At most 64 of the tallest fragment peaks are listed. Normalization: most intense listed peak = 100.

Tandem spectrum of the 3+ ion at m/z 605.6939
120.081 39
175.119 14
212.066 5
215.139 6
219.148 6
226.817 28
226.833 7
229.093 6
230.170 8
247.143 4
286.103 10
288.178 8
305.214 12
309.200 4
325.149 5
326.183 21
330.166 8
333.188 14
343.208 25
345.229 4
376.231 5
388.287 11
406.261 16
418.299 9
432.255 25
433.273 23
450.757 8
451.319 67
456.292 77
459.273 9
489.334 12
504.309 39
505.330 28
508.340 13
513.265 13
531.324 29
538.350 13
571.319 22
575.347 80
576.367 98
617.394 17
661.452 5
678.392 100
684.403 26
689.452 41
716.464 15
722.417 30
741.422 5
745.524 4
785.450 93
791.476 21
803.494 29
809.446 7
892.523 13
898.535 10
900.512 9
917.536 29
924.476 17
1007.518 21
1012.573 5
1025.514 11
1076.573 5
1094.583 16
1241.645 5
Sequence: (tmtpro)-TVALNNITLDIPAR
ID confidence: almost certain, 99%
Modified residues: a TMTpro tag on the N-terminus | Calculated mass: 1814.0586 Da | Error: +0.7 ppm | Intensity explained: 42% | Neutral mass: 1814.060 Da | Order not shown by the fragments: P12-A13
Ions assigned: 175.119 y1; 343.208 y3; 456.292 y4; 571.319 y5; 684.403 y6; 785.450 y7; 898.535 y8; 1012.573 y9; 406.261 b1; 505.330 b2; 576.367 b3; 689.452 b4; 803.494 b5; 917.536 b6; 326.183 y3-NH3; 900.512 b6-NH3; 661.452 a4; 330.166 internal TLD; 305.214 cleaved tag

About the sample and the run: The protein sample was treated with trypsin for digestion. Data were collected on Orbitrap Fusion Lumos.